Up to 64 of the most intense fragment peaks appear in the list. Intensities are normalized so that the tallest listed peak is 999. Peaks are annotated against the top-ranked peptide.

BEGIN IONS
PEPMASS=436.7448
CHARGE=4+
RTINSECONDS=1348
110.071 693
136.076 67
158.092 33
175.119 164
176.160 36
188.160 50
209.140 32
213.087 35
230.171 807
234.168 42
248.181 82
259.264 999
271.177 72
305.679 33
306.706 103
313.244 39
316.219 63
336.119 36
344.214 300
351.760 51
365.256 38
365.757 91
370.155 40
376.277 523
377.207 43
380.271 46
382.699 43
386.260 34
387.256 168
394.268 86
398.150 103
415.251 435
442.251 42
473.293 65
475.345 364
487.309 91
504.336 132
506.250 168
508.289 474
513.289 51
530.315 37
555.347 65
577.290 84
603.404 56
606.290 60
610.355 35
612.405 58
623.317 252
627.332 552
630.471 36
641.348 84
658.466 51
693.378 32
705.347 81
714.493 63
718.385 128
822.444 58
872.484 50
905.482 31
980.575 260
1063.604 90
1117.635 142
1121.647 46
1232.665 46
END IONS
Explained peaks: 230.171: cleaved tag; 110.071: immonium H; 627.332: b4; 508.289: y4; 415.251: b2; 344.214: b1; 980.575: y6; 623.317: y5; 387.256: a2; 175.119: y1; 1117.635: y7; 271.177: y2-NH3; 136.076: immonium Y; 473.293: int. K[+229.1629]D; 316.219: a1; 606.290: y5-NH3; 872.484: p++; 1121.647: b6; 1232.665: y8; 382.699: b5++; 530.315: int. K[+229.1629]DG; 336.119: int. DGY; 213.087: int. PD; 610.355: int. DHK[+229.1629]; 158.092: y1-NH3; 693.378: int. K[+229.1629]DGY
Peptide call: [+229.1629]-NAPDHK[+229.1629]DGYIR (high, 99%)
Calculated mass: 1742.9470 Da
Error: +1.8 ppm
Explained intensity: 54%
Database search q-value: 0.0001
From protein: Glutamyl-tRNA(Gln) amidotransferase subunit C (gatC, O06492)
Observed mass: 1742.950 Da

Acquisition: The sample analysed here came from Bacillus subtilis PY79. Experimental condition: strain: PY79; material: mature spores; extract: high pH reversed-phase peptide fraction; fraction: 3. Proteolytic enzyme: trypsin. The instrument used was Orbitrap Fusion.